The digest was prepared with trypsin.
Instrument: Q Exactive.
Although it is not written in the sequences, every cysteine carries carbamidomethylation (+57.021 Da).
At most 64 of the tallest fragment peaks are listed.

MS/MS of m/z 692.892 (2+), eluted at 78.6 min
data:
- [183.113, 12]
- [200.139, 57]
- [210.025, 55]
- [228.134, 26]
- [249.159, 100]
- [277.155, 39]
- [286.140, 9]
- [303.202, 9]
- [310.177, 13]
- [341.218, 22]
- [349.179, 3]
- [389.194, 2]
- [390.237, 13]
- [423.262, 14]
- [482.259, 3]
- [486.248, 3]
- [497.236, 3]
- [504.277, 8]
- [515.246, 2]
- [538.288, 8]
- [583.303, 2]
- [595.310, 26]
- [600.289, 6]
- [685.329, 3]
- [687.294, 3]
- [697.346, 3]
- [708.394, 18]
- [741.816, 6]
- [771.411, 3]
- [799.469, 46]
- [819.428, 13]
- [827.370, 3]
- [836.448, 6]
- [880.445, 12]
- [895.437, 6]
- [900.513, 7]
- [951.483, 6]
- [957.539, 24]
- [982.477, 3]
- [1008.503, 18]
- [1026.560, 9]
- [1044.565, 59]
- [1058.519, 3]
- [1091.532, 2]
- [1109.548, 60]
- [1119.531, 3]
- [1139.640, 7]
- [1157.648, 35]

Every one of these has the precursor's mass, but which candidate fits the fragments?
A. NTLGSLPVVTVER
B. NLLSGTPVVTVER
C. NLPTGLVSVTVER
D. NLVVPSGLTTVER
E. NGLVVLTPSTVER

Candidate B. Ion matches (b and y): 2 for A, 8 for B, 3 for C, 3 for D and 1 for E.

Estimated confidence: almost certain, 99%
Marked peaks: 200.139 a2; 228.134 b2; 341.218 b3; 504.277 y4; 799.469 y7; 900.513 y8; 957.539 y9; 1026.560 y10-H2O; 1044.565 y10; 1139.640 y11-H2O; 1157.648 y11